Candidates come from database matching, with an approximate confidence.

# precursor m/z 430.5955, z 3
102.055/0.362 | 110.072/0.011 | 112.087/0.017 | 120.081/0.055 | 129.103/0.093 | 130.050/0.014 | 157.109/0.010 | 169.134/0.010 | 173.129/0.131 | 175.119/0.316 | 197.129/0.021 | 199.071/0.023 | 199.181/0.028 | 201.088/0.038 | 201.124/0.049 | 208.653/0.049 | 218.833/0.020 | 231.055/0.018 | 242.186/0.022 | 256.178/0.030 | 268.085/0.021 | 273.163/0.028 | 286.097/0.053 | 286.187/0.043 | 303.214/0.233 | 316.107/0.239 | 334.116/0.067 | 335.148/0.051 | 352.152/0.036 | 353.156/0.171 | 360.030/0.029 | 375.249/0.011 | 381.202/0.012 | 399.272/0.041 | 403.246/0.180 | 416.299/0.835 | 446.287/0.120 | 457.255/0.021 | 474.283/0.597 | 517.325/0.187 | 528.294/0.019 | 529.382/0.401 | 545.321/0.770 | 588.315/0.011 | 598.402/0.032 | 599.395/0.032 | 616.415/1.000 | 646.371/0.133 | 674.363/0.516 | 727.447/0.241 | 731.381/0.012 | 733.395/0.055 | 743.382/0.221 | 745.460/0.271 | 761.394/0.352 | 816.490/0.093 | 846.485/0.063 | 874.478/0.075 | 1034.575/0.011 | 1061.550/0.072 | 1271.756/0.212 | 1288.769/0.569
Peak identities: [(175.119, "y1 +R"), (303.214, "y2 +K"), (416.299, "y3 +I"), (208.653, "y3++"), (529.382, "y4 +I"), (616.415, "y5 +S"), (745.460, "y6 +E"), (816.490, "y7 +A"), (256.178, "b2 +RV"), (403.246, "b3 +F"), (474.283, "b4 +A"), (545.321, "b5 +A"), (273.163, "b5++"), (674.363, "b6 +E"), (761.394, "b7 +S"), (381.202, "b7++"), (874.478, "b8 +I"), (157.109, "y1-H2O"), (286.187, "y2-NH3"), (399.272, "y3-NH3"), (598.402, "y5-H2O"), (727.447, "y6-H2O"), (457.255, "b4-NH3"), (528.294, "b5-NH3"), (743.382, "b7-H2O"), (375.249, "a3"), (446.287, "a4"), (517.325, "a5"), (646.371, "a6"), (733.395, "a7"), (846.485, "a8"), (173.129, "SI-CO internal"), (201.088, "AE internal"), (201.124, "SI internal"), (242.186, "IK internal"), (102.055, "imm. E"), (112.087, "imm. R-NH3"), (120.081, "imm. F")]
Best candidate: RVFAAESIIKR (confidence 99%)
Elemental formula: C58H100N18O15
Theoretical neutral mass: 1288.7616 Da
Precursor error: +2.4 ppm
Share of listed intensity explained: 81%
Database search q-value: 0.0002
Stretches of unproven order: R1-V2

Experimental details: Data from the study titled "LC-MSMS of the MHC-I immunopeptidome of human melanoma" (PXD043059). Origin (species): Homo sapiens. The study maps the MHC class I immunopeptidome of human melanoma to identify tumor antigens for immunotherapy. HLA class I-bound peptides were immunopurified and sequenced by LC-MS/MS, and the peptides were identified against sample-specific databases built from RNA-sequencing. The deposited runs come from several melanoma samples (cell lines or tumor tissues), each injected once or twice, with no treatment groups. Protease digestion: not performed. These spectra were measured on orbitrap.